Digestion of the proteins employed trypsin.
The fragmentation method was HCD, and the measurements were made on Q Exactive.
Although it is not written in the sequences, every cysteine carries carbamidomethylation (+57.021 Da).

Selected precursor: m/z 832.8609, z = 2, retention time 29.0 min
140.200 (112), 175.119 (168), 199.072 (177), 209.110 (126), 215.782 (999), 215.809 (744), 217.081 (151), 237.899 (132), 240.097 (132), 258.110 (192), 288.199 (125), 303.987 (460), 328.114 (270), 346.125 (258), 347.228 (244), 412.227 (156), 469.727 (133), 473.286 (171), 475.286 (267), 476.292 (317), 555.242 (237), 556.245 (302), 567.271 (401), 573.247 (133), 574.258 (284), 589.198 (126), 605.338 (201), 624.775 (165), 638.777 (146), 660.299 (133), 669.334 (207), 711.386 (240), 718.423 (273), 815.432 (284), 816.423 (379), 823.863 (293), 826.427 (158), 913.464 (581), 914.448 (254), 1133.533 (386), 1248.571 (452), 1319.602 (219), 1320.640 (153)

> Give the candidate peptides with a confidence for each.
DTEADGYSDTHNALR, very strong, 99%

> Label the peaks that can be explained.
175.119: y1, 199.072: b2-H2O, 217.081: b2, 288.199: y2, 328.114: b3-H2O, 346.125: b3, 473.286: y4, 567.271: y10²⁺, 624.775: y11²⁺, 660.299: y12²⁺, 711.386: y6, 823.863: parent-H2O²⁺, 826.427: y7, 913.464: y8, 1133.533: y10, 1248.571: y11, 1319.602: y12

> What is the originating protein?
Nucleoporin 210 (NUP210, F1MPW7), residues 166 to 180.

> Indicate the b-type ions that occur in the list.
b2 and b3.